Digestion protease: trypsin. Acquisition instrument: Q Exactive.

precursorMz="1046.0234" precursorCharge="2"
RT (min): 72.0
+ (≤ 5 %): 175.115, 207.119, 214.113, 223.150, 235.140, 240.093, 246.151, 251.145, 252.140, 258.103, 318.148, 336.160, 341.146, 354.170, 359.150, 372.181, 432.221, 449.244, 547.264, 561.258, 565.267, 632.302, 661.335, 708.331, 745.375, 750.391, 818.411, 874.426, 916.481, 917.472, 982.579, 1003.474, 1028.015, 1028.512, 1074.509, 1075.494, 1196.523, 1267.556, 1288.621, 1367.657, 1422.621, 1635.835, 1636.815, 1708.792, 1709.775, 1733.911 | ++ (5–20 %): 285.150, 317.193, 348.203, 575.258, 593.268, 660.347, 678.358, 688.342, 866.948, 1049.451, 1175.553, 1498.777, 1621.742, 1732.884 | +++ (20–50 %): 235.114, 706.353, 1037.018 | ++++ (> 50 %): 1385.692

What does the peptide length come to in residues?
19 amino acid residues.

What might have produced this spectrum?
EQTPHLPITAEEIAEDAAR
Match confidence: very high, 99%
Competing matches: none found

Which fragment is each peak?
1385.692: y13, 1037.018: precursor-H2O++, 706.353: b6, 575.258: b5-H2O, 678.358: a6, 866.948: y16++, 688.342: b6-H2O, 593.268: b5, 1498.777: y14, 317.193: y3, 348.203: int. PHL, 1175.553: y11, 1732.884: y16, 1635.835: y15, 432.221: y4, 917.472: y17++, 1074.509: y10, 632.302: y6, 874.426: y8, 341.146: b3-H2O, 745.375: y7, 818.411: y15++, 1003.474: y9, 916.481: b8, 359.150: b3, 1288.621: y12, 561.258: y5

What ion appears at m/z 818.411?
m/z 818.411 represents y15++, namely the last 15 residues (HLPITAEEIAEDAAR), charge 2+.